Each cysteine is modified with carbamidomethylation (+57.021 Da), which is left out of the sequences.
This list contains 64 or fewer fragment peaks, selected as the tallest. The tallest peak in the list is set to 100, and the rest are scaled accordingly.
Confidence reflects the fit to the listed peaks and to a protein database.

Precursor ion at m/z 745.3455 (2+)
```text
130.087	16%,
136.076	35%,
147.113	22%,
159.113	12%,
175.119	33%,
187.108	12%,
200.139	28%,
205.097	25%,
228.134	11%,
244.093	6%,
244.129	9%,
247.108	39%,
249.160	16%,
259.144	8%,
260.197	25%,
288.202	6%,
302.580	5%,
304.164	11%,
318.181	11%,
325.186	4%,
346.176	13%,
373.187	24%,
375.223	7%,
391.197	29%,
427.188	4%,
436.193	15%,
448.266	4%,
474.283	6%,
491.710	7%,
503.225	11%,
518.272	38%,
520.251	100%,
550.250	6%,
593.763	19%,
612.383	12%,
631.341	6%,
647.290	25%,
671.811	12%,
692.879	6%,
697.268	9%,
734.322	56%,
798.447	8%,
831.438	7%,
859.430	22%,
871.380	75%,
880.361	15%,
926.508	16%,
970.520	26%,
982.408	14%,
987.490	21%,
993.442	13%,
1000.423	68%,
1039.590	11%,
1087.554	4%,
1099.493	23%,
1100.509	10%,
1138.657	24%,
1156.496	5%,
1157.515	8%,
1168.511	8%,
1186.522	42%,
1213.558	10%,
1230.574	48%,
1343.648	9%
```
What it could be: {"FGVSVEHSGNWDR": "99%"}
Mods: none | Formula: C65H92N20O21 | Precursor error: +1.2 ppm | Matched intensity: 43% | Backbone bonds with an ion: 9 of 12 | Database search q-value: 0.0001 | From protein: 3-phosphoshikimate 1-carboxyvinyltransferase (KK1_021158, A0A151UC41) | Neutral mass: 1488.676 Da
Marked peaks: 159.113: int VS-CO, 175.119: y1+, 187.108: int VS, 205.097: b2+, 244.129: int GVS, 304.164: b3+, 373.187: b4-H2O+, 391.197: b4+, 427.188: y7-H2O++, 436.193: y7++, 491.710: y8-H2O++, 550.250: y9++, 593.763: y10++, 647.290: y5+, 671.811: y12++, 734.322: y6+, 871.380: y7+, 982.408: y8-H2O+, 1000.423: y8+, 1099.493: y9+, 1168.511: y10-H2O+, 1186.522: y10+

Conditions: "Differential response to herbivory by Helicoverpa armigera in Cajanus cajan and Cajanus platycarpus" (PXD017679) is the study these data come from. Material from Cajanus cajan was analysed. Recorded for this sample: material: leaf. Proteins were subjected to digestion with trypsin. Instrument for these spectra: Q Exactive HF.